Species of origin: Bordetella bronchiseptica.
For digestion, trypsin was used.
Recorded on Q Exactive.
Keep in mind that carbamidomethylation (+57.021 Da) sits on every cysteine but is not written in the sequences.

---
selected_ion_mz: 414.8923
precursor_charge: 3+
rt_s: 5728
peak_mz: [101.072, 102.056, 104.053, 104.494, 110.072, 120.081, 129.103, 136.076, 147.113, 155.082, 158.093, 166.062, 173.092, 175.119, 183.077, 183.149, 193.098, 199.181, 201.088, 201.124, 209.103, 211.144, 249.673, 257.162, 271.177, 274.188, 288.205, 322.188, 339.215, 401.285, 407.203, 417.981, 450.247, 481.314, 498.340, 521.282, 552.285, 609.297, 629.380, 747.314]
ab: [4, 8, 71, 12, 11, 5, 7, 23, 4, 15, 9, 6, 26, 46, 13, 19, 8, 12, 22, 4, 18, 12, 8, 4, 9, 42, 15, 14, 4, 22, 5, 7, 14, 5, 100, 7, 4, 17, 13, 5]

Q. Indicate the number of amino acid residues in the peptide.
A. 11 residues in total.

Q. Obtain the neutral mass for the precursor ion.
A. 1241.655 Da, found by subtracting 1.00728 from the m/z and multiplying the difference by 3.

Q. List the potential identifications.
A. AHLQALGYDVR
Reliability: 99%

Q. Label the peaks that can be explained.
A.
175.119 → y1
274.188 → y2
136.076 → Y immonium
209.103 → b2
609.297 → y5
450.247 → b4
322.188 → b3
110.072 → H immonium
158.093 → y1-NH3
521.282 → b5
257.162 → y2-NH3
101.072 → Q immonium

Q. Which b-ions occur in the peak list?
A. b2, b3, b4 and b5.

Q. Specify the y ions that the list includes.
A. y1, y2 and y5.

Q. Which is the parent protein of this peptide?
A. Phospholipase/carboxylesterase (L490_4182, A0ABR4RIF5), residues 187 to 197.

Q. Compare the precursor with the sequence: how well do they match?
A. The error is +2.7 ppm, given a calculated m/z of 414.8912.